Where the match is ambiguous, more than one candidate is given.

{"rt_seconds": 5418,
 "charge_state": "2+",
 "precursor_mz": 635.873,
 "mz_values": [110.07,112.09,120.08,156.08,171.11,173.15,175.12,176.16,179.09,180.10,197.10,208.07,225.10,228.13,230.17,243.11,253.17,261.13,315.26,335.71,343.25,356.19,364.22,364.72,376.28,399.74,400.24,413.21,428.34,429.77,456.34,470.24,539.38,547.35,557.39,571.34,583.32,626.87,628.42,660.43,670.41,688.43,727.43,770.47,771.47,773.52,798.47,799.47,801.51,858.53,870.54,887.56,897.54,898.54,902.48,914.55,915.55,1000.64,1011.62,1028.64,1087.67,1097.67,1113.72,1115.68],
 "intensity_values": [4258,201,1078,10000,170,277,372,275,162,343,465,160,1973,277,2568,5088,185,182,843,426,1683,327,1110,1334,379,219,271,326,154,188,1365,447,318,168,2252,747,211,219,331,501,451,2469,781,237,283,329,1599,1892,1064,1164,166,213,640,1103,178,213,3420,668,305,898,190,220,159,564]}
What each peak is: 156.08 y1 +H, 243.11 y2 +S, 356.19 y3 +L, 413.21 y4 +G, 470.24 y5 +G, 583.32 y6 +L, 343.25 b1 +(tmt)-I, 456.34 b2 +L, 557.39 b3 +T, 688.43 b4 +M, 801.51 b5 +L, 858.53 b6 +G, 915.55 b7 +G, 1028.64 b8 +L, 1115.68 b9 +S, 225.10 y2-H2O, 539.38 b3-H2O, 670.41 b4-H2O, 897.54 b7-H2O, 1097.67 b9-H2O, 315.26 a1, 428.34 a2, 660.43 a4, 773.52 a5, 887.56 a7, 1000.64 a8, 1087.67 a9, 626.87 parent-H2O^2, 171.11 internal LG, 228.13 internal LGG, 110.07 immonium H, 230.17 intact tag
Peptide call: (tmt)-ILTMLGGLSH
Conf.: 0.99
PTMs: a TMT 6/10/11-plex tag on the N-terminus
Theoretical neutral mass: 1269.7318 Da
Share of listed intensity explained: 74%
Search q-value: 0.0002
Protein: site-specific DNA-methyltransferase (adenine-specific) (Synpcc7942_1060, Q31PC9)
Protein positions: 666-675
Species: Synechococcus elongatus

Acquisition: Sample origin: Synechococcus elongatus PCC 7942 = FACHB-805. Sample details: strain: PCC 7942; time: dusk; extract: insoluble pellet fraction. Protein digestion was performed with trypsin. Data were collected with HCD fragmentation on Orbitrap Fusion Lumos.